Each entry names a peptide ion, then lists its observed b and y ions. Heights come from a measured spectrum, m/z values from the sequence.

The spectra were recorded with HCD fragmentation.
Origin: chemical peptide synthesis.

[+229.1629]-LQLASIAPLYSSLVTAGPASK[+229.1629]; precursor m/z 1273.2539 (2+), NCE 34
343.254 160 b1
376.276 160 y1
463.308 160 y2
471.313 300 b2
584.397 300 b3
631.398 340 y4
655.434 420 b4
688.419 639 y5
742.466 519 b5
759.456 300 y6
855.550 539 b6
860.504 460 y7
926.587 999 b7
959.572 160 y8
1072.656 60 y9
1136.724 80 b9
1159.688 80 y10
1246.720 140 y11
1299.787 80 b10
1386.819 40 b11
1409.784 60 y12
1473.851 20 b12
1586.936 20 b13
1619.921 300 y14
1686.004 40 b14
1690.958 140 y15
1787.052 20 b15
1804.042 20 y16
1891.074 20 y17

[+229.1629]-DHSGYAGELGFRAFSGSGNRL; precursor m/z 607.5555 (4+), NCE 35
132.102 44 y1
241.632 382 b2²⁺
285.148 411 b3²⁺
313.658 940 b4²⁺
345.197 338 b1
395.190 602 b5²⁺
430.709 279 b6²⁺
459.219 206 b7²⁺
482.256 426 b2
523.741 191 b8²⁺
532.783 29 y10²⁺
546.299 44 y5
569.288 118 b3
580.283 29 b9²⁺
606.318 73 y11²⁺
626.310 558 b4
634.828 779 y12²⁺
690.353 118 y7
691.370 617 y13²⁺
755.892 191 y14²⁺
784.402 999 y15²⁺
789.373 118 b5
819.921 705 y16²⁺
837.421 44 y8
860.410 44 b6
901.453 118 y17²⁺
908.458 73 y9
917.431 29 b7
929.963 147 y18²⁺
973.479 44 y19²⁺

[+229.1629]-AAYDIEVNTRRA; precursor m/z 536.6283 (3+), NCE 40
246.156 50 y2
301.207 130 b1
358.712 190 y6²⁺
372.244 200 b2
479.775 330 y8²⁺
535.308 190 b3
537.289 699 y9²⁺
617.348 30 y5
618.820 20 y10²⁺
650.335 999 b4
654.339 80 y11²⁺
681.864 30 b10²⁺
716.416 30 y6
763.419 150 b5
845.459 50 y7
892.461 140 b6

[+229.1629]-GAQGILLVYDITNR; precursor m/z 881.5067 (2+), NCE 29
175.119 180 y1
287.192 60 b1
289.162 20 y2
358.229 150 b2
390.210 80 y3
486.287 190 b3
503.294 999 y4
543.309 100 b4
618.321 60 y5
656.393 320 b5
769.477 290 b6
781.384 130 y6
981.629 350 b8
993.536 160 y8
1106.620 230 y9
1144.693 90 b9
1219.704 50 y10
1259.720 689 b10
1276.726 200 y11
1372.804 110 b11
1404.785 80 y12
1473.851 20 b12
1475.822 50 y13
1587.894 90 b13

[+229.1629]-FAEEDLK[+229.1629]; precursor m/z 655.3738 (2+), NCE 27
376.276 220 y1
377.239 330 b1
448.276 170 b2
489.360 999 y2
577.318 250 b3
604.387 120 y3
706.361 120 b4
733.429 170 y4
821.388 659 b5
862.472 130 y5
933.509 240 y6
934.472 150 b6

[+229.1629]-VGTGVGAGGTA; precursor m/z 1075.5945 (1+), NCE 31
191.103 20 y2
329.239 689 b1
376.183 30 y5
386.260 280 b2
433.204 110 y6
487.308 470 b3
532.273 40 y7
544.329 789 b4
589.294 50 y8
643.398 999 b5
690.342 30 y9
700.419 679 b6
747.363 140 y10
771.456 659 b7
828.478 350 b8
885.499 310 b9
986.547 290 b10

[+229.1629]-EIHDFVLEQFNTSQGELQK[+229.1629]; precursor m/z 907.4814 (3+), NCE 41
305.182 170 b3²⁺
359.213 180 b1
362.695 999 b4²⁺
376.276 320 y1
436.229 639 b5²⁺
472.297 200 b2
485.763 300 b6²⁺
504.334 230 y2
542.305 50 b7²⁺
606.827 60 b8²⁺
609.356 130 b3
617.418 170 y3
670.856 20 b9²⁺
724.383 430 b4
746.461 30 y4
803.482 180 y5
871.451 240 b5
931.541 20 y6
970.520 150 b6
1018.573 40 y7
1083.604 40 b7
1119.621 20 y8
1212.646 30 b8

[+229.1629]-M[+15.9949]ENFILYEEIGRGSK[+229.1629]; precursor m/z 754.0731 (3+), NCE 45
338.719 52 y4²⁺
367.230 42 y5²⁺
376.276 999 y1
423.772 291 y6²⁺
463.308 354 y2
488.293 208 y7²⁺
520.329 833 y3
552.814 62 y8²⁺
620.291 156 b3
634.346 135 y9²⁺
690.888 166 y10²⁺
733.452 156 y5
747.430 104 y11²⁺
767.360 239 b4
820.964 62 y12²⁺
846.536 187 y6
880.444 135 b5
975.578 135 y7
993.528 62 b6
1104.621 187 y8
1267.684 260 y9
1380.768 302 y10
1493.853 52 y11

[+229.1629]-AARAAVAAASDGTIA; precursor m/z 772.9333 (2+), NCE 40
203.139 130 y2
301.207 120 b1
372.244 30 b2
420.766 170 b7²⁺
456.285 310 b8²⁺
491.803 280 b9²⁺
528.346 50 b3
535.319 180 b10²⁺
592.833 999 b11²⁺
621.344 589 b12²⁺
670.420 40 b5
671.867 140 b13²⁺
728.409 20 b14²⁺
769.488 60 b6
840.525 100 b7
911.562 120 b8
982.600 80 b9
1069.632 30 b10
1184.658 210 b11
1241.680 80 b12
1342.728 30 b13

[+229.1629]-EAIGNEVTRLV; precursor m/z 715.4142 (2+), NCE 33
118.086 10 y1
231.170 150 y2
359.213 619 b1
387.271 70 y3
430.250 519 b2
488.319 60 y4
543.334 440 b3
587.388 250 y5
600.333 999 b9²⁺
656.875 290 b10²⁺
714.398 240 b5
830.473 40 y7
843.441 450 b6
887.495 340 y8
942.509 190 b7
1000.579 170 y9
1043.557 60 b8
1071.616 300 y10